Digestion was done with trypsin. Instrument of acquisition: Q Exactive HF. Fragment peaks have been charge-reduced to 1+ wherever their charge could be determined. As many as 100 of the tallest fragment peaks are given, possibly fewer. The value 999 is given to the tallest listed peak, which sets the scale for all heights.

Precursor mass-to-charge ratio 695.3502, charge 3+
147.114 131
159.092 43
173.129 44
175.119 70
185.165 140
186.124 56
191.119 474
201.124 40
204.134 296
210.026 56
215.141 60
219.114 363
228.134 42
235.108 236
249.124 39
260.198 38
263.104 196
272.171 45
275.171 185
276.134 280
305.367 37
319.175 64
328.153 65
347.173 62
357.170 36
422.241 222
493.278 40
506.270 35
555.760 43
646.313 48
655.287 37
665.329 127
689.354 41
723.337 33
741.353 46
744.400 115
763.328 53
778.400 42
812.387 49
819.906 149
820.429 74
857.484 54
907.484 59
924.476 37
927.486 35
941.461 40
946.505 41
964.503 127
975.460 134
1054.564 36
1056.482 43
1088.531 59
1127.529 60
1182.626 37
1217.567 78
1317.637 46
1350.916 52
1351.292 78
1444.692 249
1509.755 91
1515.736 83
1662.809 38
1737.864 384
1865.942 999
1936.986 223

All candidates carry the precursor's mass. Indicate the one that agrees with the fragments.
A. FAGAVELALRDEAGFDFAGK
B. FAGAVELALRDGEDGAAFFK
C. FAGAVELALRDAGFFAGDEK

Candidate A, FAGAVELALRDEAGFDFAGK.

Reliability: 99%
Annotated peaks: 147.114: y1, 186.124: y2-18, 191.119: a2, 204.134: y2, 219.114: b2, 228.134: int GAV, 235.108: int FD-28, 263.104: int FD, 275.171: y3, 276.134: b3, 319.175: a4, 347.173: b4, 422.241: y4, 689.354: precursor-18^3+, 723.337: y7-18, 741.353: y7, 812.387: y8, 819.906: y15^2+, 924.476: y18-18^2+, 1056.482: y10, 1509.755: y14, 1662.809: b16, 1737.864: y16, 1865.942: y18, 1936.986: y19